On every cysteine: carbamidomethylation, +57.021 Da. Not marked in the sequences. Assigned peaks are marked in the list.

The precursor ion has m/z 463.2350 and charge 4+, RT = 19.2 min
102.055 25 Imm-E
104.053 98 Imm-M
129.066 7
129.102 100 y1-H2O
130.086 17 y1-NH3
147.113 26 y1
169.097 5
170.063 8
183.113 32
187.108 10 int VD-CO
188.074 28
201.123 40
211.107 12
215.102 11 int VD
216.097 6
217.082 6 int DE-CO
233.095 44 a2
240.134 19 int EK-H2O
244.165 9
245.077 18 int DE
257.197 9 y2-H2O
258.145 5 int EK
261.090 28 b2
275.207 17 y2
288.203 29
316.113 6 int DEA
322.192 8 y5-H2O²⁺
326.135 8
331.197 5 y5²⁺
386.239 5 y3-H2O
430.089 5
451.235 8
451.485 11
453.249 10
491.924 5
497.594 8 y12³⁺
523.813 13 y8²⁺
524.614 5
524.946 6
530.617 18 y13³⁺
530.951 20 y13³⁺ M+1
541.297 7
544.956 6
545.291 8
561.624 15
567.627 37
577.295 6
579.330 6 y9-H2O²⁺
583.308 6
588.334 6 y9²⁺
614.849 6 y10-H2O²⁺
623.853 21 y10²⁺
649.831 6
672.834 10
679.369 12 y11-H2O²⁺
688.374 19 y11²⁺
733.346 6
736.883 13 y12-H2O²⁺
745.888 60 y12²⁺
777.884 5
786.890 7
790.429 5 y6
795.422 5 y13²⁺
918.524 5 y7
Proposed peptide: MEVDEAEKKEEKEKK (0.99)
Elemental formula: C77H132N20O30S

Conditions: Biological source: Homo sapiens. Recorded for this sample: method: strong cation exchange fractionation; extract: strong cation exchange peptide fraction; fraction: SCX fraction 5. The protease used was trypsin. The technique used to fragment the peptides was HCD.